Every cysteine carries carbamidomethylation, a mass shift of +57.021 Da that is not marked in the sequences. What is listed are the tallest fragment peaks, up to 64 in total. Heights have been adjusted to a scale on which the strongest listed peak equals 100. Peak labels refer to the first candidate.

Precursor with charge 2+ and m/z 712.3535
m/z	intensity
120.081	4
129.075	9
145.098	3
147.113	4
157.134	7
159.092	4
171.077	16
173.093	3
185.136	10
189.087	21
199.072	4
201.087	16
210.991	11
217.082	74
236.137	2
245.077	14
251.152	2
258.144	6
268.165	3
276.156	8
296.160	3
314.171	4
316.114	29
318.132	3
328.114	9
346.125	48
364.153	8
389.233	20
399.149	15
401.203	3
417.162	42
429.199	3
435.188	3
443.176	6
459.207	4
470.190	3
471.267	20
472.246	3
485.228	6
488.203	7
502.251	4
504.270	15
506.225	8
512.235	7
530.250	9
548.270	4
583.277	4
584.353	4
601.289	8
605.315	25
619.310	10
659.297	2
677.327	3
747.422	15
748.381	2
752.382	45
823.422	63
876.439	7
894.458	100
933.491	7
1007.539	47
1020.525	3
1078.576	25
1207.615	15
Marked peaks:
- 147.113: y1 +K
- 276.156: y2 +E
- 504.270: y4 +DL
- 605.315: y5 +T
- 752.382: y6 +F
- 823.422: y7 +A
- 894.458: y8 +A
- 1007.539: y9 +L
- 1078.576: y10 +A
- 1207.615: y11 +E
- 217.082: b2 +TD
- 346.125: b3 +E
- 417.162: b4 +A
- 530.250: b5 +L
- 601.289: b6 +A
- 258.144: y2-H2O
- 876.439: y8-H2O
- 199.072: b2-H2O
- 328.114: b3-H2O
- 399.149: b4-H2O
- 512.235: b5-H2O
- 583.277: b6-H2O
- 189.087: a2
- 318.132: a3
- 502.251: a5
- 173.093: int EA-CO
- 201.087: int EA
- 245.077: int DE
- 296.160: int EAL-H2O
- 314.171: int EAL
- 316.114: int DEA
- 364.153: int FTD
- 429.199: int DEAL
- 435.188: int AFTD
- 459.207: int TDLE
- 120.081: immonium F
Sequences that fit: {"TDEALAAFTDLEK": "99%"}
PTMs: none; Calculated monoisotopic mass: 1422.6878 Da; Bond coverage: 10 of 12; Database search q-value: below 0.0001; Protein match: Ancillary SecYEG translocon subunit (BruAb1_0400, Q57EY7)
Likely interfering peptide: LHKPGLAIVDASWYLPAAGR (3+, m/z 712.40): b2 251.152, y5 471.267, y6 584.353, y8 933.491, y9 1020.525

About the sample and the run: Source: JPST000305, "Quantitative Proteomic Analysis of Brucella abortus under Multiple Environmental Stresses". Derived from Brucella abortus. Recorded for this sample: strain: 104-M; material: cells. Proteins were proteolysed with trypsin. The spectra were recorded on Q Exactive.